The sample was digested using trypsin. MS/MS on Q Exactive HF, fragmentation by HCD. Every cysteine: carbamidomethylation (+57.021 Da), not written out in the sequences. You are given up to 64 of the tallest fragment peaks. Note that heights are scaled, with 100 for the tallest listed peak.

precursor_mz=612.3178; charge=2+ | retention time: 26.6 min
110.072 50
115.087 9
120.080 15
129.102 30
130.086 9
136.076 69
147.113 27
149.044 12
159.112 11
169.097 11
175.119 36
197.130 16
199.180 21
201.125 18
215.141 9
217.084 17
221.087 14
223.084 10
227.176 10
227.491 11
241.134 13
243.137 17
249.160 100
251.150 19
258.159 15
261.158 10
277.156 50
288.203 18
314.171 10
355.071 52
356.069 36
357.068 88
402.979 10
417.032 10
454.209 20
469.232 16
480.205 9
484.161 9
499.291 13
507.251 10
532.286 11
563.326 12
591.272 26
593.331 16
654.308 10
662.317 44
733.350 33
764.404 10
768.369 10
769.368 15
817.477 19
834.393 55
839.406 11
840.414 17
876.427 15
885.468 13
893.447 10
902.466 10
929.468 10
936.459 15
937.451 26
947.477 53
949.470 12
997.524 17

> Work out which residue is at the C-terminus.
Lysine [K].

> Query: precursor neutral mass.
1222.621 Da, obtained as 2 × (m/z − 1.00728).

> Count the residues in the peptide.
A total of 10 residues.

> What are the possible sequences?
YLLTAAHCFK 99%

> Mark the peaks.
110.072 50 imm(H)
115.087 9 ?
120.080 15 imm(F)
129.102 30 y1-H2O
130.086 9 y1-NH3
136.076 69 imm(Y)
147.113 27 y1
149.044 12 ?
159.112 11 ?
169.097 11 ?
175.119 36 ?
197.130 16 internal LT-H2O
199.180 21 internal LL-CO
201.125 18 ?
215.141 9 internal LT
217.084 17 ?
221.087 14 ?
223.084 10 ?
227.176 10 internal LL
227.491 11 ?
241.134 13 ?
243.137 17 ?
249.160 100 a2
251.150 19 ?
258.159 15 ?
261.158 10 ?
277.156 50 b2
288.203 18 ?
314.171 10 ?
355.071 52 ?
356.069 36 ?
357.068 88 ?
402.979 10 ?
417.032 10 ?
454.209 20 y3
469.232 16 ?
480.205 9 ?
484.161 9 ?
499.291 13 ?
507.251 10 ?
532.286 11 ?
563.326 12 ?
591.272 26 y4
593.331 16 ?
654.308 10 ?
662.317 44 y5
733.350 33 y6
764.404 10 ?
768.369 10 ?
769.368 15 ?
817.477 19 ?
834.393 55 y7
839.406 11 ?
840.414 17 ?
876.427 15 ?
885.468 13 ?
893.447 10 ?
902.466 10 ?
929.468 10 y8-H2O
936.459 15 ?
937.451 26 ?
947.477 53 y8
949.470 12 ?
997.524 17 ?